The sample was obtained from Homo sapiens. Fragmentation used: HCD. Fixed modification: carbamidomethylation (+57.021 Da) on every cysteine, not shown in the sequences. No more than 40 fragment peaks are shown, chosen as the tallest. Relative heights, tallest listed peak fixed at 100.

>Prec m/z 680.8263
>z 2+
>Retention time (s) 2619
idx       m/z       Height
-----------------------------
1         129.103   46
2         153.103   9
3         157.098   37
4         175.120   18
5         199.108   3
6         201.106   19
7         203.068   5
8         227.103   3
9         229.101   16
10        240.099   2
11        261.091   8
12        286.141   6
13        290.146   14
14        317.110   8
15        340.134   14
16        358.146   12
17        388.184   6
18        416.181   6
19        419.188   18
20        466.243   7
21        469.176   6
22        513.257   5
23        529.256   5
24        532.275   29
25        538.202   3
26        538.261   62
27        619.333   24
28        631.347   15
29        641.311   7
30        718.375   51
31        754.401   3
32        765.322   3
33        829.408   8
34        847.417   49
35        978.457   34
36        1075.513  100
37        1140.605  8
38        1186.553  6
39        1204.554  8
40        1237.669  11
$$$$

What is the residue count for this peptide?
12 amino acid residues.

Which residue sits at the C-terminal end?
R, that is, arginine.

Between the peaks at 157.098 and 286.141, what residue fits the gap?
The separation is 129.043, consistent with glutamate (E) at residue mass 129.043.

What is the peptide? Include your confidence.
GVEPMESVLEDR
ID confidence: 0.99

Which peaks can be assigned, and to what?
175.120: y1 +R
290.146: y2 +D
419.188: y3 +E
532.275: y4 +L
631.347: y5 +V
718.375: y6 +S
847.417: y7 +E
978.457: y8 +M
1075.513: y9 +P
538.261: y9 2+
1204.554: y10 +E
157.098: b2 +GV
286.141: b3 +E
829.408: y7-H2O
529.256: y9-H2O 2+
1186.553: y10-H2O
129.103: a2
199.108: internal EP-CO
201.106: internal PM-CO
227.103: internal EP
229.101: internal PM
261.091: internal ME
340.134: internal EPM-H2O
358.146: internal EPM

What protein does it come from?
Glutamyl-tRNA(Gln) amidotransferase subunit C, mitochondrial (GATC, O43716), residues 74 to 85.